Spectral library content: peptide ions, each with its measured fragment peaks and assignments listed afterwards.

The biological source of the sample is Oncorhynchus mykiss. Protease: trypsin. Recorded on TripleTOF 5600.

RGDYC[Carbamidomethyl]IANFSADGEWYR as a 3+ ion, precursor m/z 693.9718
202.08 (rel. int. 41)
262.14 (rel. int. 42)
273.12 (rel. int. 32)
288.14 (rel. int. 16)
322.15 (rel. int. 17)
325.14 (rel. int. 16)
331.16 (rel. int. 16)
375.16 (rel. int. 16)
441.25 (rel. int. 26)
448.22 (rel. int. 30)
492.23 (rel. int. 25) <b4>
509.25 (rel. int. 37)
524.26 (rel. int. 21) <y3>
525.26 (rel. int. 21)
537.31 (rel. int. 21)
561.26 (rel. int. 17)
561.32 (rel. int. 29)
624.30 (rel. int. 17)
652.25 (rel. int. 75) <b5>
653.27 (rel. int. 25)
660.37 (rel. int. 71)
710.31 (rel. int. 54) <y5>
737.36 (rel. int. 41)
759.43 (rel. int. 25)
765.33 (rel. int. 59) <b6>
807.33 (rel. int. 17)
825.36 (rel. int. 71) <y6>
836.39 (rel. int. 29)
870.48 (rel. int. 21)
888.49 (rel. int. 16)
896.39 (rel. int. 46) <y7>
922.44 (rel. int. 29)
933.40 (rel. int. 17) <b8-NH3>
950.43 (rel. int. 76) <b8>
983.44 (rel. int. 100) <y8>
1001.55 (rel. int. 83)
1058.57 (rel. int. 25)
1069.53 (rel. int. 16)
1114.63 (rel. int. 48)
1244.52 (rel. int. 17) <y10>
How sure: 99%

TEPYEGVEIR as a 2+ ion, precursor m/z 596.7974
203.10 (rel. int. 30) <a2>
215.14 (rel. int. 20)
216.09 (rel. int. 4)
225.12 (rel. int. 5)
231.10 (rel. int. 14) <b2>
233.13 (rel. int. 33) <internal PY-CO>
243.13 (rel. int. 5)
261.12 (rel. int. 12) <internal PY>
288.20 (rel. int. 13) <y2>
344.19 (rel. int. 4)
357.07 (rel. int. 8)
390.16 (rel. int. 14) <internal EPY>
395.19 (rel. int. 15)
413.19 (rel. int. 6)
415.17 (rel. int. 4)
515.28 (rel. int. 12)
516.31 (rel. int. 5) <y4>
526.29 (rel. int. 5)
562.33 (rel. int. 5)
573.34 (rel. int. 44) <y5>
579.28 (rel. int. 30)
586.32 (rel. int. 6)
632.31 (rel. int. 5)
650.32 (rel. int. 24)
675.32 (rel. int. 5)
684.37 (rel. int. 8) <y6-H2O>
699.40 (rel. int. 7)
702.38 (rel. int. 59) <y6>
703.35 (rel. int. 4)
703.40 (rel. int. 6)
755.41 (rel. int. 5)
763.38 (rel. int. 7)
786.45 (rel. int. 6)
850.42 (rel. int. 9)
865.45 (rel. int. 51) <y7>
871.42 (rel. int. 5)
887.49 (rel. int. 5)
951.47 (rel. int. 21)
962.49 (rel. int. 100)
962.49 (rel. int. 62) <y8>
How sure: 99%

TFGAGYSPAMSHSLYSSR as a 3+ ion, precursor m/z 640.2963
221.13 (rel. int. 100) <a2>
222.15 (rel. int. 5)
249.12 (rel. int. 29) <b2>
256.13 (rel. int. 7) <internal SPA>
262.14 (rel. int. 6)
288.13 (rel. int. 7) <b3-H2O>
300.14 (rel. int. 5) <internal PAM>
306.14 (rel. int. 23) <b3>
308.12 (rel. int. 11) <internal GYS>
321.16 (rel. int. 6)
349.18 (rel. int. 14) <y3>
408.19 (rel. int. 8)
416.19 (rel. int. 5) <b5-H2O>
496.23 (rel. int. 5)
512.23 (rel. int. 8)
534.24 (rel. int. 8)
579.25 (rel. int. 5) <b6-H2O>
583.26 (rel. int. 5)
625.34 (rel. int. 10) <y5>
712.37 (rel. int. 36) <y6>
772.36 (rel. int. 11)
807.38 (rel. int. 12) <y15²⁺>
826.88 (rel. int. 5) <y16-H2O²⁺>
849.42 (rel. int. 33) <y7>
887.48 (rel. int. 6)
888.42 (rel. int. 6)
909.41 (rel. int. 5) <y17²⁺>
936.45 (rel. int. 51) <y8>
1067.49 (rel. int. 19) <y9>
1068.51 (rel. int. 6)
1138.54 (rel. int. 14) <y10>
1235.55 (rel. int. 24)
1235.58 (rel. int. 46) <y11>
1235.61 (rel. int. 33)
1279.66 (rel. int. 41)
1322.60 (rel. int. 19)
1322.61 (rel. int. 21) <y12>
1485.67 (rel. int. 9) <y13>
1542.71 (rel. int. 24) <y14>
1670.75 (rel. int. 63) <y16>
How sure: 99%